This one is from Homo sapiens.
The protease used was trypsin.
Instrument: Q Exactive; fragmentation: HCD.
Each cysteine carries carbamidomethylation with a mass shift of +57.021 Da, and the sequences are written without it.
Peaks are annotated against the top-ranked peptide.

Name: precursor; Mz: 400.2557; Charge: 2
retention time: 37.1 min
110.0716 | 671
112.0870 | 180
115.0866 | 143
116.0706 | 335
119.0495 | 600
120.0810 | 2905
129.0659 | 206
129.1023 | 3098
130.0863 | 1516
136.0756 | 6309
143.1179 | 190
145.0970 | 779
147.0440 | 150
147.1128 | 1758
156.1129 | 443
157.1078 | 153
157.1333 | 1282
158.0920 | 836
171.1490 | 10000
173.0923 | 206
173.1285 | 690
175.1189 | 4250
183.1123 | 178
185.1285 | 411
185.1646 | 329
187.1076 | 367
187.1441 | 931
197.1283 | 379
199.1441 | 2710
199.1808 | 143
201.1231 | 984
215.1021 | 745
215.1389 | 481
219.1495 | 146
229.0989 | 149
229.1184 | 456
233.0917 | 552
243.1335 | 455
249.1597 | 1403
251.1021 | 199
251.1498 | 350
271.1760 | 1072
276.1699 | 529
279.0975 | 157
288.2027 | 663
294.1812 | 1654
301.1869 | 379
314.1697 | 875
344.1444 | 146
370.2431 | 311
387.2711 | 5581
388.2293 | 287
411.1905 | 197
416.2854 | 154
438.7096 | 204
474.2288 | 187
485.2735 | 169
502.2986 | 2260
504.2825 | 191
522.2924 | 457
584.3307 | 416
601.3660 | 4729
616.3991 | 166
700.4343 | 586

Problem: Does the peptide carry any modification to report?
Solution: No reportable modification.

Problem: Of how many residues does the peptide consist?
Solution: 7 residues.

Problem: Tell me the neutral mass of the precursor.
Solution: In daltons, 798.497, from (m/z − 1.00728) × 2.

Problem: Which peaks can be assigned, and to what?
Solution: y1+ = 175.1189 | y2+ = 288.2027 | y3+ = 387.2711 | y4+ = 502.2986 | y5+ = 601.3660 | y5++ = 301.1869 | y6+ = 700.4343 | b2+ = 199.1441 | y1-H2O+ = 157.1078 | y1-NH3+ = 158.0920 | y2-NH3+ = 271.1760 | y3-NH3+ = 370.2431 | y4-NH3+ = 485.2735 | a2+ = 171.1490 | int. VD-CO = 187.1076 | int. VD = 215.1021 | int. VVD = 314.1697 | Imm-R-NH3 = 112.0870

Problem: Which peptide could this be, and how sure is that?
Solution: {"VVVDVLR": "99%"}